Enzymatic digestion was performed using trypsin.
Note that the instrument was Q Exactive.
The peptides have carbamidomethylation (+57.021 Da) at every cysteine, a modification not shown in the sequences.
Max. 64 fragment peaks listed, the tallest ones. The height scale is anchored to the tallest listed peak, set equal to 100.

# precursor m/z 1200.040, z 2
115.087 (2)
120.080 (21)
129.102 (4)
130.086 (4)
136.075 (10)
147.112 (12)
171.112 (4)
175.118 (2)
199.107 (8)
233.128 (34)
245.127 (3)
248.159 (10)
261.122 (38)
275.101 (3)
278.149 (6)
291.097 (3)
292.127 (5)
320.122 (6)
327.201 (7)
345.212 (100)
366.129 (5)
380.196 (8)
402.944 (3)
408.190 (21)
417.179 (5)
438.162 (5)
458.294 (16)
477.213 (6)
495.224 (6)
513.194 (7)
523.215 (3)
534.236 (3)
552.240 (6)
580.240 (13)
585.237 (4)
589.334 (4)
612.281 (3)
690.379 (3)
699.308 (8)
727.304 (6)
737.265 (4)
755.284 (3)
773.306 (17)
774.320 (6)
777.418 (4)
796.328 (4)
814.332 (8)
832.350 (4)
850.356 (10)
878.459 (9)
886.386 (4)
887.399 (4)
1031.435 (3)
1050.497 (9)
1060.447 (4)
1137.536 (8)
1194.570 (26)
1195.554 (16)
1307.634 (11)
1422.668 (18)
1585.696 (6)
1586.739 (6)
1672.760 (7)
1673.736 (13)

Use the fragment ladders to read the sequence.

A neutral mass of 2398.065 Da follows from the precursor at m/z 1200.040 with charge 2+.

y-ion ladder, read starting at the C-terminus, from H2O plus a proton (19.018):
y1 147.112: +128.094 = K
y2 248.159: +101.047 = T
y3 345.212: +97.053 = P
y4 458.294: +113.082 = L/I
y5 589.334: +131.040 = M
y6 690.379: +101.045 = T
y7 777.418: +87.039 = S
y8 878.459: +101.041 = T
y10 1050.497: +172.038 = a gap that may be D + G (this step gives no order)
y11 1137.536: +87.039 = S
y12 1194.570: +57.034 = G
y13 1307.634: +113.064 = L/I
y14 1422.668: +115.034 = D
y16 1672.760: +250.092 = a gap that may be S + Y (this step gives no order)
Taking the last y ion from MH+ leaves 726.31 = a gap that this step does not resolve

From the N-terminus, the b series, with one proton (1.007) as its origin:
b? 320.122: +319.115 = a gap that this step does not resolve
b? 417.179: +97.057 = P
b? 580.240: +163.061 = Y
b? 727.304: +147.064 = F
b? 814.332: +87.028 = S

From b 814.332, y 1422.668 and the neutral mass: 163.08 = Y

Together the steps give [319.115 Da]PYFSYDLGS[172.038 Da]TSTMLPTK, with each open stretch written as its mass. Read L as L or I.

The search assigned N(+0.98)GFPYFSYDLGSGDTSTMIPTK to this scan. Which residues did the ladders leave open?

N(+0.98)GF accounts for the 319.115 gap (calc. 319.117).
GD accounts for the 172.038 gap (calc. 172.048).
The whole peptide comes to 2398.067 Da, against 2398.065 measured.

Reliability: near certain
Ions assigned:
120.080 imm F
129.102 y1-H2O+
130.086 y1-NH3+
136.075 imm Y
147.112 y1+
171.112 LG internal
199.107 PT internal
233.128 PY-CO internal
245.127 FP internal
248.159 y2+
261.122 PY internal
292.127 a3+
320.122 b3+
327.201 y3-H2O+
345.212 y3+
366.129 SYD internal
408.190 FPY internal
417.179 b4+
458.294 y4+
495.224 PYFS internal
513.194 FSYD internal
552.240 a5+
580.240 b5+
589.334 y5+
690.379 y6+
699.308 a6+
727.304 b6+
773.306 PYFSYD internal
777.418 y7+
796.328 b7-H2O+
814.332 b7+
878.459 y8+
1050.497 y10+
1137.536 y11+
1194.570 y12+
1307.634 y13+
1422.668 y14+
1672.760 y16+